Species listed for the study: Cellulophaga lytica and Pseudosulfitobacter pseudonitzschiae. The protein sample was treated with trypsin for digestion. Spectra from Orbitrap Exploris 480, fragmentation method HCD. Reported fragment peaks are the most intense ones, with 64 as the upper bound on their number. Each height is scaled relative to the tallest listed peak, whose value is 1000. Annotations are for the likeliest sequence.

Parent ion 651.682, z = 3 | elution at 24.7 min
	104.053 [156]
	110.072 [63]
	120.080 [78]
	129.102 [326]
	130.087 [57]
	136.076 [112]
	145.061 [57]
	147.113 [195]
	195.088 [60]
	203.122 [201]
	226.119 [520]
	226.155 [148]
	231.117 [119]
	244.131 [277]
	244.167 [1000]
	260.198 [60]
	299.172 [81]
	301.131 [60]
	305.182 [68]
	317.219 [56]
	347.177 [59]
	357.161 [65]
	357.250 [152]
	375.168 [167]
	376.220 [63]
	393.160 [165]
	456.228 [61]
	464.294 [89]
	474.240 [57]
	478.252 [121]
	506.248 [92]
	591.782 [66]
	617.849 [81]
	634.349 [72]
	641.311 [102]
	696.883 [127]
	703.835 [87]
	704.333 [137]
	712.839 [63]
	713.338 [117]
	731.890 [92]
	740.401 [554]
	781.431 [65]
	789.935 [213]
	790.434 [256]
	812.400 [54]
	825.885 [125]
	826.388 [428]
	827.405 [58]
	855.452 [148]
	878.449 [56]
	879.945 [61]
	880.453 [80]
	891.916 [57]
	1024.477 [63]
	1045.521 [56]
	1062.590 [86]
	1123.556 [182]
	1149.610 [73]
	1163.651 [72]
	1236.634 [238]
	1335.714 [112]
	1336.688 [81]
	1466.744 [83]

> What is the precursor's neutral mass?
1952.024 Da, where the mass equals 3 times (m/z − 1.00728).

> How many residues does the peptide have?
Number of residues: 20.

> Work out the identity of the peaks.
  147.113 y1 +K
  244.167 y2 +P
  357.250 y3 +I
  1163.651 y11
  617.849 y12^2 +A
  696.883 y14^2 +SA
  740.401 y15^2 +S
  789.935 y16^2 +V
  145.061 b2 +GS
  244.131 b3 +V
  375.168 b4 +M
  474.240 b5 +V
  129.102 y1-18
  130.087 y1-17
  226.155 y2-18
  731.890 y15-17^2
  781.431 y16-17^2
  226.119 b3-18
  357.161 b4-18
  456.228 b5-18
  347.177 a4
  195.088 int(HG)
  203.122 int(VM-28)
  231.117 int(VM)
  104.053 Imm-M
  110.072 Imm-H
  790.434 y16^2 isotope

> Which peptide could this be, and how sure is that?
GSVMVSSAATNNHGALVIPK (99%)

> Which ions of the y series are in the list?
y1, y2, y3, y11, y12, y14, y15 and y16.

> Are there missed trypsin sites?
No site was missed.